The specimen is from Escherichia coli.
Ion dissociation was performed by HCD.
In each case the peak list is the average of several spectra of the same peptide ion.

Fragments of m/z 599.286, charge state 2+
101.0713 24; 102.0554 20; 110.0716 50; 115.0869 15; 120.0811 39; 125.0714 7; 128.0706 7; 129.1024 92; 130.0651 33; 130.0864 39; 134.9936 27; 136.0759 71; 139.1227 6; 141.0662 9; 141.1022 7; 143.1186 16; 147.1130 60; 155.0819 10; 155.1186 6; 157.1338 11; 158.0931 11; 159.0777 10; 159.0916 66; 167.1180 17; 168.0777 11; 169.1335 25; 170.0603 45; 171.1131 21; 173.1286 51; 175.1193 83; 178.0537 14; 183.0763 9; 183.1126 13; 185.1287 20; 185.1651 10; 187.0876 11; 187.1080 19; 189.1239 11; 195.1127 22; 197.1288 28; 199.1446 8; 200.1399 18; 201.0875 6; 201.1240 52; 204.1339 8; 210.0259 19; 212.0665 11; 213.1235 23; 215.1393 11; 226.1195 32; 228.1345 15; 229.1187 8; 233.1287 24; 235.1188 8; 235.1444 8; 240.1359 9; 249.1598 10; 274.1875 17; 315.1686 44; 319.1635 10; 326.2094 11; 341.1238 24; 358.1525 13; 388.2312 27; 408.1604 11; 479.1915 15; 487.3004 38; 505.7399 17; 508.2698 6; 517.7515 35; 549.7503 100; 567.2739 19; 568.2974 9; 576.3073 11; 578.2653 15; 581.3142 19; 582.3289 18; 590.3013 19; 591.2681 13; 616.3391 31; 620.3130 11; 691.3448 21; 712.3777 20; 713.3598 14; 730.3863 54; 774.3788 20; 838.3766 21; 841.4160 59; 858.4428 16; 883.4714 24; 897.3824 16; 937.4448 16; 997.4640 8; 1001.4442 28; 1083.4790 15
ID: VPYM[Oxidation]LVC[Carbamidomethyl]GDK
How sure: very strong, 99%
Elemental formula: C52H84N12O16S2 | Theoretical neutral mass: 1196.5570 Da | Share of listed intensity explained: 28% | Species: Escherichia coli | Stretches of unproven order: G8-D9
Labelled peaks: 129.1024 (y1-H2O) | 130.0864 (y1-NH3) | 136.0759 (Y immonium) | 147.1130 (y1) | 169.1335 (a2) | 197.1288 (b2) | 319.1635 (y3) | 408.1604 (int PYM[Oxidation]) | 479.1915 (y4) | 517.7515 (y9-CH4SO++) | 549.7503 (y9++) | 578.2653 (y5) | 620.3130 (b5) | 691.3448 (y6) | 774.3788 (y7-CH4SO) | 838.3766 (y7) | 937.4448 (y8-CH4SO) | 1001.4442 (y8)